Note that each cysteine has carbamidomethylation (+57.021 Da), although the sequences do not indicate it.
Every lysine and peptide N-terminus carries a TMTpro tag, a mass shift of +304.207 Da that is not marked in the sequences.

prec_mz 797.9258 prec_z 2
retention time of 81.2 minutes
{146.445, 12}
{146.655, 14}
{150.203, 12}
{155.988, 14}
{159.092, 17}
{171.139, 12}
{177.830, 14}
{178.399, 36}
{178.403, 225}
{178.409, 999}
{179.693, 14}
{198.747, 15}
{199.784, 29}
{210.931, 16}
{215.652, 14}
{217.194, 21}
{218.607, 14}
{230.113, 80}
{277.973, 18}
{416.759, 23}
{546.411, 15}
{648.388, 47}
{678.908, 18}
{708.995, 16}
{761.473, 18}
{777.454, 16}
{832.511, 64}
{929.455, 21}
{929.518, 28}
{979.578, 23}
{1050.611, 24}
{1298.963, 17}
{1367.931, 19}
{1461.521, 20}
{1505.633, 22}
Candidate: ETIIAFAWEPN
Match confidence: highly likely, 90%
Elemental formula: C69[13C]7H112N14[15N]2O21; Theoretical neutral mass: 1593.8363 Da; Precursor mass error: +0.4 ppm; Intensity explained: 15%; Backbone bonds with an ion: 6 of 10; From protein: Eukaryotic translation initiation factor 3 subunit B (EIF3B, P55884); Protein positions: 563-573; Protein's organism: Homo sapiens; Precursor neutral mass: 1593.837 Da; Cleavage: one end was not made by the enzyme
Peak assignments: 159.092: imm(W) | 230.113: y2+ | 648.388: b3+ | 761.473: b4+ | 832.511: b5+ | 929.455: y8-H2O+ | 979.578: b6+ | 1050.611: b7+

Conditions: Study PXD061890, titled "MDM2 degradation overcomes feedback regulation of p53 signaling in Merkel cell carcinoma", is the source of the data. Taxonomy: Homo sapiens. Protease for the digest: trypsin. Note that the data were acquired on Orbitrap Fusion Lumos with HCD fragmentation.